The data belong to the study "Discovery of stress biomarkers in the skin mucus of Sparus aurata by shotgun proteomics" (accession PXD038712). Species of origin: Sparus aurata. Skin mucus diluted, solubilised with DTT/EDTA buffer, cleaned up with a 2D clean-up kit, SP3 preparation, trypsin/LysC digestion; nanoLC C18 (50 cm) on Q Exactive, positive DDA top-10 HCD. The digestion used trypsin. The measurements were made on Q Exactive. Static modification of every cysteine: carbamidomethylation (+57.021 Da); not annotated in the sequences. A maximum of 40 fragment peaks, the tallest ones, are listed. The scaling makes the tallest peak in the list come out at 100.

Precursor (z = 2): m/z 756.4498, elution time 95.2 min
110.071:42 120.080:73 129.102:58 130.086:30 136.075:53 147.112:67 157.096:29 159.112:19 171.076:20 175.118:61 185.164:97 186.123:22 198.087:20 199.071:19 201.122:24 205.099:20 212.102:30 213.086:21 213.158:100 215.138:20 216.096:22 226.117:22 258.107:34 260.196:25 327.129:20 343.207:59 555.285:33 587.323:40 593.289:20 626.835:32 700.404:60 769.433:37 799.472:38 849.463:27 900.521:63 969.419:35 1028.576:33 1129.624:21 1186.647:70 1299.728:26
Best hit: VIIGTQTVLANGGLR
Confidence in the match: 99%
Modifications: none
Calculated mass: 1510.8831 Da
Precursor mass error: +1.3 ppm
Backbone bonds with an ion: 9 of 14
Protein: Translation initiation factor eIF2B subunit beta (EIF2B2, A0A671UZA7)
Protein positions: 236-250
Observed mass: 1510.885 Da
Matched peaks: y1 175.12, a2 185.16, b2 213.16, y6 587.32, y7 700.40, y8 799.47, y9 900.52, y10 1028.58, y11 1129.62, y12 1186.65, y13 1299.73